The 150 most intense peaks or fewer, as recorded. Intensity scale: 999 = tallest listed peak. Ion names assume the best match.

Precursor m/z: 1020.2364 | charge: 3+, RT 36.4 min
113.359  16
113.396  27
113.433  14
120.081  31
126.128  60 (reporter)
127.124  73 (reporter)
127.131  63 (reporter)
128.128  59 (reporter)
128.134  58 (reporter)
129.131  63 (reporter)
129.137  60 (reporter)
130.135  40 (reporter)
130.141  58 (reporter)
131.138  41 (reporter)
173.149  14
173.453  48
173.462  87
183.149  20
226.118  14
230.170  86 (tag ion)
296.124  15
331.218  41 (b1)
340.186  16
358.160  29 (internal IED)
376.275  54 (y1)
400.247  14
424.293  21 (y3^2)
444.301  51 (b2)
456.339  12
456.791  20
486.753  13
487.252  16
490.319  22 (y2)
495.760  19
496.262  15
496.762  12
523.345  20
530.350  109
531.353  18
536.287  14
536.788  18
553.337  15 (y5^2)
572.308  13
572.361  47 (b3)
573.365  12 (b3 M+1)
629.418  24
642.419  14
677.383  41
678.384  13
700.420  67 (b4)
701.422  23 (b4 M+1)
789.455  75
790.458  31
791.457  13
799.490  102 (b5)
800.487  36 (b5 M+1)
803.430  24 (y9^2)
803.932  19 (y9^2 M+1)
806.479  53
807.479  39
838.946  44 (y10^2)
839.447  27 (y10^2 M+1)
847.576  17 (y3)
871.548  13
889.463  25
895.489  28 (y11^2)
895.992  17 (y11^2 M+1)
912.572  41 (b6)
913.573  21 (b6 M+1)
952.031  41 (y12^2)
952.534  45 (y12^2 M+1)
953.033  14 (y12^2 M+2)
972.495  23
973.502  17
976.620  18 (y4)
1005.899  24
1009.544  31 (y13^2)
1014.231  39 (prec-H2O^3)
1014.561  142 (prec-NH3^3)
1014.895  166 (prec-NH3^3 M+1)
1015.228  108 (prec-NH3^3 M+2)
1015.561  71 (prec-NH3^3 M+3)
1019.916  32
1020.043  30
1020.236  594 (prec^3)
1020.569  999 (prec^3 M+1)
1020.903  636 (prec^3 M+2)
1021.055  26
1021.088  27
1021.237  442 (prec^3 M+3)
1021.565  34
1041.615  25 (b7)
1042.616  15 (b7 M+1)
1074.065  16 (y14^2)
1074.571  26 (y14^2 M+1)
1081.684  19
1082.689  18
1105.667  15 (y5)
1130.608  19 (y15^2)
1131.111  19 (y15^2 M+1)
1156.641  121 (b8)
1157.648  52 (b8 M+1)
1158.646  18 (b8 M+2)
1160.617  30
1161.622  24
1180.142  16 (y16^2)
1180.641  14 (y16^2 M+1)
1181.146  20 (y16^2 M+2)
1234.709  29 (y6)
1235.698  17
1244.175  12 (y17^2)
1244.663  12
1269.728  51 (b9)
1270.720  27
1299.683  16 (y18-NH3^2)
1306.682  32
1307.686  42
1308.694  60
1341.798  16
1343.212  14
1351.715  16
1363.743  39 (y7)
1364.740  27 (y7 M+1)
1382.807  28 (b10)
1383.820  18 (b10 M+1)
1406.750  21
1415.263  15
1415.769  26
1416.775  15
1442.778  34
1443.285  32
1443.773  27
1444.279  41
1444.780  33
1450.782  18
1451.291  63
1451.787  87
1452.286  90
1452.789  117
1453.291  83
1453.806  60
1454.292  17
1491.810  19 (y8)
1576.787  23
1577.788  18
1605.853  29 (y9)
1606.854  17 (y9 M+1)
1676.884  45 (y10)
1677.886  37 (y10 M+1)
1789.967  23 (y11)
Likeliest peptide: [TMT6plex]-TIQQVIEDIIANQEEEEK[TMT6plex]NK[TMT6plex]
Est. probability: 0.99
Modifications: a TMT 6/10/11-plex tag on the N-terminus, a TMT 6/10/11-plex tag on K18 and a TMT 6/10/11-plex tag on K20
Theoretical neutral mass: 3057.6802 Da
Error: +2.3 ppm
Bond coverage: 19 of 19
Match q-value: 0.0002
Species: Homo sapiens
Observed mass: 3057.687 Da

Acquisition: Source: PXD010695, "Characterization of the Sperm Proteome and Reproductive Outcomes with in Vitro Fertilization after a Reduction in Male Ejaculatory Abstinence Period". Source species: Homo sapiens. Sample conditions: material: sperm from semen; clinical group: normal. Proteolytic enzyme: trypsin. Setup: Orbitrap Fusion, HCD.